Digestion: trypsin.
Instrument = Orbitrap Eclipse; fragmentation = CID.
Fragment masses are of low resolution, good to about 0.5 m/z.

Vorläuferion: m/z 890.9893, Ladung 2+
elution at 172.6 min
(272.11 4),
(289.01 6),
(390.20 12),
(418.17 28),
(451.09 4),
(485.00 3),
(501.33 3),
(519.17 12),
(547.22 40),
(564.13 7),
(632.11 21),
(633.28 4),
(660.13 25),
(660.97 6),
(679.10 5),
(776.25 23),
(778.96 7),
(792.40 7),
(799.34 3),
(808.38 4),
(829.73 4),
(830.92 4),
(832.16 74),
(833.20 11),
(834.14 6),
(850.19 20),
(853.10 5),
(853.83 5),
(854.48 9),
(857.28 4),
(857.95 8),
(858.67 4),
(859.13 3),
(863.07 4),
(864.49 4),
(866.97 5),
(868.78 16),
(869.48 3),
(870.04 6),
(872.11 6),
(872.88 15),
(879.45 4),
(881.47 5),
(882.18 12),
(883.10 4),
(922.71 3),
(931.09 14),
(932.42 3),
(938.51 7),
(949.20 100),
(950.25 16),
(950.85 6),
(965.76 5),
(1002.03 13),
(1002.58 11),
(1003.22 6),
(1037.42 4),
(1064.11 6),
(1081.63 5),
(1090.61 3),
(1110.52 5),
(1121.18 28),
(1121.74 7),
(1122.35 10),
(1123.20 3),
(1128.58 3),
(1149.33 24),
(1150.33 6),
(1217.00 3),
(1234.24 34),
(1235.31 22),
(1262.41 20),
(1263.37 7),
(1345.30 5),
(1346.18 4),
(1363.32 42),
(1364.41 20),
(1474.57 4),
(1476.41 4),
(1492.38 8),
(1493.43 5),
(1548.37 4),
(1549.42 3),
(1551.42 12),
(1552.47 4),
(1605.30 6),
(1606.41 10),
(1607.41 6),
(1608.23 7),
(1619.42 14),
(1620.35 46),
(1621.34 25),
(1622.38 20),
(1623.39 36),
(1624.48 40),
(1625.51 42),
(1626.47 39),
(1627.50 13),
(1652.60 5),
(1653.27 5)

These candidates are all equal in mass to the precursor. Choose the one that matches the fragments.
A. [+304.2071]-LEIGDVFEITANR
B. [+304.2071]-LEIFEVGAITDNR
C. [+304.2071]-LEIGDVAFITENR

Chosen: C ([+304.2071]-LEIGDVAFITENR). b and y ion matches: 14 for A, 9 for B and 21 for C.

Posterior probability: 0.99
Ions assigned:
y2: 289.01
y6(2+) or a1: 390.20
b1: 418.17
a2 or y4: 519.17
b2: 547.22
y5 or a3: 632.11
b3: 660.13
b3+i: 660.97
b5: 832.16
b5+i: 833.20
y7: 850.19
b6 or y8-H2O: 931.09
y8: 949.20
y8+i: 950.25
y9: 1064.11
y10: 1121.18
b8: 1149.33
b8+i: 1150.33
y11: 1234.24
y11+i: 1235.31
b9: 1262.41
b9+i: 1263.37
y12: 1363.32
y12+i: 1364.41
b11-H2O: 1474.57
b11: 1492.38
b11+i: 1493.43
b12: 1606.41
b12+i: 1607.41